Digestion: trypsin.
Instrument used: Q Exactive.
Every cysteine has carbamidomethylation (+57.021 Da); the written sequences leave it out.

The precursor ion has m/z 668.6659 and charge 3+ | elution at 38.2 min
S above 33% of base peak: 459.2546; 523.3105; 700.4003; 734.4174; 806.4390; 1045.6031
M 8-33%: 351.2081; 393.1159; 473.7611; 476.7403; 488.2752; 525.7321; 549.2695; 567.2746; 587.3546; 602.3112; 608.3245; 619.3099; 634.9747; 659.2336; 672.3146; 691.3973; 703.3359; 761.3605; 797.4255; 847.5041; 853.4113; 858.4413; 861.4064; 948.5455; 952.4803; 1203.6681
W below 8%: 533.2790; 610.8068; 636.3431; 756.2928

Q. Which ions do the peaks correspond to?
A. {"393.12": "b3", "459.25": "y4", "523.31": "y9²⁺", "567.27": "int PDPVGT", "587.35": "y5", "691.40": "y13-H2O²⁺", "700.40": "y13²⁺", "703.34": "b7-H3PO4", "734.42": "y6", "797.43": "y15-H2O²⁺", "806.44": "y15²⁺", "847.50": "y7", "861.41": "b9-H3PO4", "948.55": "y8", "1045.60": "y9", "1203.67": "y11"}

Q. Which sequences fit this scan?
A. S[+79.9663]PQPDPVGTPTIFKPQSK (99%)

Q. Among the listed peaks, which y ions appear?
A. y4, y5, y6, y7, y8, y9, y11, y13 and y15.

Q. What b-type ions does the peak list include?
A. b3.

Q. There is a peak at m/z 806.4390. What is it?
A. The peak at m/z 806.4390 is y15²⁺: the last 15 residues (PDPVGTPTIFKPQSK), charge 2+.

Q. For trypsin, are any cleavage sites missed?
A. No missed cleavages.